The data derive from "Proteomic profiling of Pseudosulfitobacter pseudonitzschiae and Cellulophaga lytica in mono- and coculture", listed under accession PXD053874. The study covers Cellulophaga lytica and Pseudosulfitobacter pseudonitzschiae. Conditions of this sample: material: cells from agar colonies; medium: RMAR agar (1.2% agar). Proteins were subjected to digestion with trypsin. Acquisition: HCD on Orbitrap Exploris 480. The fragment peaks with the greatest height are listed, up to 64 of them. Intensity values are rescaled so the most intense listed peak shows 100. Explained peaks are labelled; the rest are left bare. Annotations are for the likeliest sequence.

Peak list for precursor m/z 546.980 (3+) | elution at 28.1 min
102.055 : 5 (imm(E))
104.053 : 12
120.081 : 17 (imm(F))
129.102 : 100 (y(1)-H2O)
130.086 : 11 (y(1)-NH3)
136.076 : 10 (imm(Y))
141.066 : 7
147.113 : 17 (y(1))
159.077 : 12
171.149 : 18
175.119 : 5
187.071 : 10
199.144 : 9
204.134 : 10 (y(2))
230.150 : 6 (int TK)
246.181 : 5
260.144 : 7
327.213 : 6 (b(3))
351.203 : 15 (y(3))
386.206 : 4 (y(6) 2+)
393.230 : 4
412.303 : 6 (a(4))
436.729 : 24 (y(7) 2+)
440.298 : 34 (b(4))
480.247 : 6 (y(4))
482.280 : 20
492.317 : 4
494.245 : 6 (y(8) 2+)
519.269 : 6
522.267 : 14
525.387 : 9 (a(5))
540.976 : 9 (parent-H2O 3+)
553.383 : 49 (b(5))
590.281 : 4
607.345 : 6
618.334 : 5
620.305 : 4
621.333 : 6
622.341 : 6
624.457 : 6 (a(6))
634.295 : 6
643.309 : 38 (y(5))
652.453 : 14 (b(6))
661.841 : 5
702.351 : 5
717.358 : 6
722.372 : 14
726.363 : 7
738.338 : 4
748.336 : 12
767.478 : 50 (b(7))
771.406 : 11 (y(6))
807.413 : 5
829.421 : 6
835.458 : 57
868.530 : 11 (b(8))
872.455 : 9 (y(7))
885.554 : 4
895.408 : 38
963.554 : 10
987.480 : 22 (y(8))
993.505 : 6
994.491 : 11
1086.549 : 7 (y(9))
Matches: {"RGLILVDTKYEFGK": 0.99}
Monoisotopic mass: 1637.9141 Da
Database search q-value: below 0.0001
Taxon: Cellulophaga lytica
Neutral mass: 1637.918 Da
Order taken from the database: R1-L3
Probable co-eluting peptide: MKLDDVFVK, 2+, precursor 547.80. Ions: y(2) 246.181, b(2) 260.144, y(4) 492.317, y(5) 607.345, b(6) 702.351, y(6) 722.372, y(7) 835.458, y(8) 963.554